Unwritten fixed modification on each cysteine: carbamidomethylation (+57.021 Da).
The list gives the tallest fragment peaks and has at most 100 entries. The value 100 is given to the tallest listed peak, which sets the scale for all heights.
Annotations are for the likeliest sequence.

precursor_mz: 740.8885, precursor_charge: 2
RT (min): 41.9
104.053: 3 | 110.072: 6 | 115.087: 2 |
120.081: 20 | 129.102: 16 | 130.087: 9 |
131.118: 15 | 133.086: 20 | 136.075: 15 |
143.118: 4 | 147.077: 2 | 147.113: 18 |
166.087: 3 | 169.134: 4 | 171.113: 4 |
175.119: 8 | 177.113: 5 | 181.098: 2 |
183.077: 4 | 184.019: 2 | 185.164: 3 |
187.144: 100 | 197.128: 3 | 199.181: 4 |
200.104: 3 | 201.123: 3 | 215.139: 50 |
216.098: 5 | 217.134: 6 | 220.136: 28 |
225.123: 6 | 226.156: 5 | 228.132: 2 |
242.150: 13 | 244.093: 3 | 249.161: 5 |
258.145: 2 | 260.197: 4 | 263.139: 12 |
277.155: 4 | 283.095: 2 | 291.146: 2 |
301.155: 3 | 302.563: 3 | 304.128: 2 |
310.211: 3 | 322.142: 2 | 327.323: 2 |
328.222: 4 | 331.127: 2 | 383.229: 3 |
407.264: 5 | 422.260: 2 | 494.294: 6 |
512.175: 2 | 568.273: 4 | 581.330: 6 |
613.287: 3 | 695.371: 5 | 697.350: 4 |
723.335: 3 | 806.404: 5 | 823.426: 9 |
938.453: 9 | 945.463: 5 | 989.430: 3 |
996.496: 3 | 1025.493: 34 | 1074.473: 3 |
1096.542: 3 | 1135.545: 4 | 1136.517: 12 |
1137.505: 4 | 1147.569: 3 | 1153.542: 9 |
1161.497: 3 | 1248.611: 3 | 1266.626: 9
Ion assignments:
147.113  y1
260.197  y2
407.264  y3
494.294  y4
581.330  y5
695.371  y6
823.426  y7
938.453  y8
1025.493  y9
1153.542  y10
1266.626  y11
215.139  b2
328.222  b3
129.102  y1-H2O
130.087  y1-NH3
806.404  y7-NH3
1135.545  y10-H2O
1136.517  y10-NH3
568.273  y10-H2O++
1248.611  y11-H2O
197.128  b2-H2O
310.211  b3-H2O
187.144  a2
216.098  QS internal
242.150  LQ internal
244.093  DQ internal
304.128  SSF-H2O internal
322.142  SSF internal
331.127  QSD internal
120.081  immonium F
Rank 1: TILQSDQNSSFIK [secure]
Mods: none | Chemical formula: C64H105N17O23 | Mass error: +3.7 ppm | Matched intensity: 61% | From protein: Cullin-8 (RTT101, P47050) | Location: 494-506 | Protein's organism: Saccharomyces cerevisiae | Observed mass: 1479.762 Da | Residues whose order the peaks leave open: T1-I2

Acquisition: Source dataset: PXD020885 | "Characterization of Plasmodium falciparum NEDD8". Sample from Saccharomyces cerevisiae. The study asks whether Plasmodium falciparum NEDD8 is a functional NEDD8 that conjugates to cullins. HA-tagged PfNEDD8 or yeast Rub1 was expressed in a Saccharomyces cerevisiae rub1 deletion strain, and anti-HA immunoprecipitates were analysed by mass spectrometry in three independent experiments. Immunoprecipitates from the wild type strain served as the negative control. Sample conditions: strain: BY4741; material: anti-HA immunoprecipitate of cell lysate; genotype: rub1 deletion expressing HA-tagged yeast Rub1; treatment: anti-HA immunoprecipitation; medium: YPD; extract: in-gel tryptic digest. The protease used was trypsin. The fragmentation method was HCD, and the measurements were made on Q Exactive HF.